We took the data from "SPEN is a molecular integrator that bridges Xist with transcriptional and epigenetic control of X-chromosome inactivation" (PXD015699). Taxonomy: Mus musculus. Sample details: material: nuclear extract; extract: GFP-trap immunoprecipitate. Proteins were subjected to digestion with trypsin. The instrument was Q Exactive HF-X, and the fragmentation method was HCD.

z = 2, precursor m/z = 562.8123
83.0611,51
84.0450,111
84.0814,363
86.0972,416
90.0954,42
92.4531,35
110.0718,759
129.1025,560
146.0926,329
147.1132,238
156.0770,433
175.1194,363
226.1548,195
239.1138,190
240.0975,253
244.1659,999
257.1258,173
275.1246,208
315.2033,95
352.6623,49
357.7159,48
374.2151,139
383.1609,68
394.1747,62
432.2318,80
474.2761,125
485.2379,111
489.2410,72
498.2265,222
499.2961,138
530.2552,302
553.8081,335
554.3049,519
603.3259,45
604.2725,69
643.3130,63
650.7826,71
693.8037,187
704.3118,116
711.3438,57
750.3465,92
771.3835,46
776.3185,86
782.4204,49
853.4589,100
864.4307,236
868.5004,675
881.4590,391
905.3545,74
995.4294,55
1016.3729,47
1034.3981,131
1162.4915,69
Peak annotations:
m/z 84.0450: imm(Q-17)
m/z 84.0814: imm(K-17)
m/z 129.1025: y1-18
m/z 147.1132: y1
m/z 226.1548: y2-18
m/z 239.1138: b2-18
m/z 240.0975: b2-17
m/z 244.1659: y2
m/z 257.1258: b2
m/z 315.2033: y3
m/z 432.2318: b8-18(2+)
m/z 553.8081: precursor-18(2+)
m/z 554.3049: precursor-17(2+)
m/z 864.4307: b8-17
m/z 868.5004: y8
m/z 881.4590: b8
Ranking:
  QQPSRNVAPK: 0.99
PTMs: none
Calculated monoisotopic mass: 1123.6098 Da
Precursor error: +0.2 ppm
Intensity explained: 50%
Bonds covered: 4 of 9
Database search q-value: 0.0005
Measured neutral mass: 1123.610 Da
Order not shown by the fragments: P3-V7